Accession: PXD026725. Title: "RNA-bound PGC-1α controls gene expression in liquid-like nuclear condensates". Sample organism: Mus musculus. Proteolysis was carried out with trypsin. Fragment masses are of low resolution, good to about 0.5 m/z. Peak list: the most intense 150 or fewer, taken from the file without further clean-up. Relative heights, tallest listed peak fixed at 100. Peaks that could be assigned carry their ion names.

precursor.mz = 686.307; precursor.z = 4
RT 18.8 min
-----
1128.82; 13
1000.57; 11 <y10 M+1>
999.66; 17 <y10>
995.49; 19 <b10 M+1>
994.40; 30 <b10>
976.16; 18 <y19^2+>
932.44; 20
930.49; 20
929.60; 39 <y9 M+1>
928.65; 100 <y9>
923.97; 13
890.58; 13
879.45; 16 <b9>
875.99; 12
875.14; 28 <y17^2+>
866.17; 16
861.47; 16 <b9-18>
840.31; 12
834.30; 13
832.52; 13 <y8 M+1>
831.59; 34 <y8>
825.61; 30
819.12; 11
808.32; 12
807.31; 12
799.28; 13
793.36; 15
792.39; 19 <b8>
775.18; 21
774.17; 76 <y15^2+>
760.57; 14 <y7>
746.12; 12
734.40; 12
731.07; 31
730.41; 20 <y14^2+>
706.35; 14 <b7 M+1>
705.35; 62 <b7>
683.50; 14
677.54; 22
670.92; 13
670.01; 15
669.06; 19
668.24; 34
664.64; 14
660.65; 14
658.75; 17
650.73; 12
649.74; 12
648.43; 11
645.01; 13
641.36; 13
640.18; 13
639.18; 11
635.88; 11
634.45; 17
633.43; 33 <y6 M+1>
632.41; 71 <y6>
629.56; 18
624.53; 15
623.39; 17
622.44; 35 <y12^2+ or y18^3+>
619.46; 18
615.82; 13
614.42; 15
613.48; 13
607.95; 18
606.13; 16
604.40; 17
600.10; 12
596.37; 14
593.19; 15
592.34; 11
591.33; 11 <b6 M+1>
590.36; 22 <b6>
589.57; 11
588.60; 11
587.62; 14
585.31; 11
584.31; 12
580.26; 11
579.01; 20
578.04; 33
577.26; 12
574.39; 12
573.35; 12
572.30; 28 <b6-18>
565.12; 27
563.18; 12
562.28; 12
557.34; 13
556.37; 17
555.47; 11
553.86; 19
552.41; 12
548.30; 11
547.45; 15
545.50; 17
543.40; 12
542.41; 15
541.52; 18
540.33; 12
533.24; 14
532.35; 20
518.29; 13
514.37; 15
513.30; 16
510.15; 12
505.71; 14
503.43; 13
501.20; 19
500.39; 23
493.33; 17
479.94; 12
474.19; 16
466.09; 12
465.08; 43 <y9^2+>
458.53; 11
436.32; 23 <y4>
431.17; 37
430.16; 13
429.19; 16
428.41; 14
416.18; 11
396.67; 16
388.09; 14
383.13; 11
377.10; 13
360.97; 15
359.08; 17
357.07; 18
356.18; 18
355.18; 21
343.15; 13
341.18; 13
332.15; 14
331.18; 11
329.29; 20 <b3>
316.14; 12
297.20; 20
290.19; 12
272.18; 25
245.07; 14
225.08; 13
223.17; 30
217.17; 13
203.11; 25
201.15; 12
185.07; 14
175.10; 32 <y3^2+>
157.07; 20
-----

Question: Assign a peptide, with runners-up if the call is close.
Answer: KAESSSDSSDSDSSEDEAPAKPVSTTK (0.99)

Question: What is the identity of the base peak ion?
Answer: m/z 928.65 corresponds to y9, i.e. the last 9 residues (PAKPVSTTK), charge 1+.

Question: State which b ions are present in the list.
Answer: b3, b6, b7, b8, b9 and b10.

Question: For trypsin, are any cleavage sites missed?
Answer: n = 1; after K1.